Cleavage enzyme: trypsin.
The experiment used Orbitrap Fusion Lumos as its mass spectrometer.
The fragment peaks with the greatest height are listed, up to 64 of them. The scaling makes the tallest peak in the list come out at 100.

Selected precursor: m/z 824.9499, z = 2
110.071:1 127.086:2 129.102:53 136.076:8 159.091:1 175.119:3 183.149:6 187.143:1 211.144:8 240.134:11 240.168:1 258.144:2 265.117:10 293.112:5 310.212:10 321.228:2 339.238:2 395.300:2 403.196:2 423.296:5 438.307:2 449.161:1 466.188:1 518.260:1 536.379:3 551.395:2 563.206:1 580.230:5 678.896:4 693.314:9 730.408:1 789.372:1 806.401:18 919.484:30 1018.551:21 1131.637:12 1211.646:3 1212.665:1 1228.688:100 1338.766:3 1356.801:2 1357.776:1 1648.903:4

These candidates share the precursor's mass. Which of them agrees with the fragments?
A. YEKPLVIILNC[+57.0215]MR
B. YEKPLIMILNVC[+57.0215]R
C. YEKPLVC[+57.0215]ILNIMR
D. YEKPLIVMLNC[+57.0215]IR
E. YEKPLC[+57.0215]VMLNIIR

A fits best. How many b and y ions match? 13 for A, 8 for B, 10 for C, 9 for D and 8 for E.

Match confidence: 0.99
Labelled peaks:
ion	m/z
imm. Y	136.08
y1+	175.12
internal PL-CO	183.15
internal PL	211.14
internal EK-H2O	240.13
internal EK	258.14
a2+	265.12
b2+	293.11
internal PLV	310.21
internal KPL	339.24
b3-H2O+	403.20
internal PLVI	423.30
internal KPLV	438.31
y3-NH3+	449.16
y3+	466.19
b4+	518.26
internal PLVII	536.38
y4-NH3+	563.21
y4+	580.23
y11++	678.90
y5+	693.31
b6+	730.41
y6-NH3+	789.37
y6+	806.40
y7+	919.48
y8+	1018.55
y9+	1131.64
y10+	1228.69